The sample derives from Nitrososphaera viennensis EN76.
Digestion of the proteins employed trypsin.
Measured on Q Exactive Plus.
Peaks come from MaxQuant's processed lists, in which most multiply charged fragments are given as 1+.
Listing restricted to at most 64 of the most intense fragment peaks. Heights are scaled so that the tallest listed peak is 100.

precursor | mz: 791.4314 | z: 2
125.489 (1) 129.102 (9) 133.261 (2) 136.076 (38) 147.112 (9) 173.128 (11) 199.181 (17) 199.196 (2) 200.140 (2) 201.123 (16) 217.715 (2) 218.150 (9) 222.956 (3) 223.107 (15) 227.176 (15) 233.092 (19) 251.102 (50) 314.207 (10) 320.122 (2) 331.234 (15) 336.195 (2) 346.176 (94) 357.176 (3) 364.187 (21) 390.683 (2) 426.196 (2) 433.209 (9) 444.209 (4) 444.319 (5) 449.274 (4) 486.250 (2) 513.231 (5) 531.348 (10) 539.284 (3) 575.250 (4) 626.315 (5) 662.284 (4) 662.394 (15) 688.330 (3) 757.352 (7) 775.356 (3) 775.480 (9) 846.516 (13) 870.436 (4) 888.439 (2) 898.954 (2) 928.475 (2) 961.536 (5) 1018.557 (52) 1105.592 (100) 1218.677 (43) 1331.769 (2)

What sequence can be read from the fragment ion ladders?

Precursor m/z 791.4314, charge 2+, neutral mass 1580.848 Da.

The y ions, taken from the C-terminus, build up from water plus a proton (19.018):
y1 147.112: +128.094 = K
y2 218.150: +71.038 = A
y3 331.234: +113.084 = L/I
y4 444.319: +113.085 = L/I
y5 531.348: +87.029 = S
y6 662.394: +131.046 = M
y7 775.480: +113.086 = L/I
y8 846.516: +71.036 = A
y9 961.536: +115.020 = D
y10 1018.557: +57.021 = G
y11 1105.592: +87.035 = S
y12 1218.677: +113.085 = L/I
y13 1331.769: +113.092 = L/I
The gap from the last y ion to the whole peptide (MH+) is 250.09, which corresponds to a gap that could be S + Y

The b series is read from the N-terminus and starts from a proton (1.007):
b2 251.102: +250.095 = a gap that could be S + Y
b3 364.187: +113.085 = L/I

Putting the steps together: [250.095]LLSGDALMSLLAK. This is not a full sequence. L is written for L/I.

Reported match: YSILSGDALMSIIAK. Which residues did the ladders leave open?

250.095: YS, 250.095 by calculation
Calculated mass 1580.848 Da; observed 1580.848 Da.

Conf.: 0.99
Ion assignments:
147.11,y1
218.15,y2
331.23,y3
444.32,y4
531.35,y5
662.39,y6
775.48,y7
846.52,y8
961.54,y9
1018.56,y10
1105.59,y11
1218.68,y12
1331.77,y13
251.10,b2
364.19,b3
129.10,y1-H2O
200.14,y2-H2O
201.12,y2-NH3
314.21,y3-NH3
233.09,b2-H2O
346.18,b3-H2O
223.11,a2
336.20,a3
199.18,int(IL-CO)
227.18,int(IL)
357.18,int(GDAL)
136.08,imm Y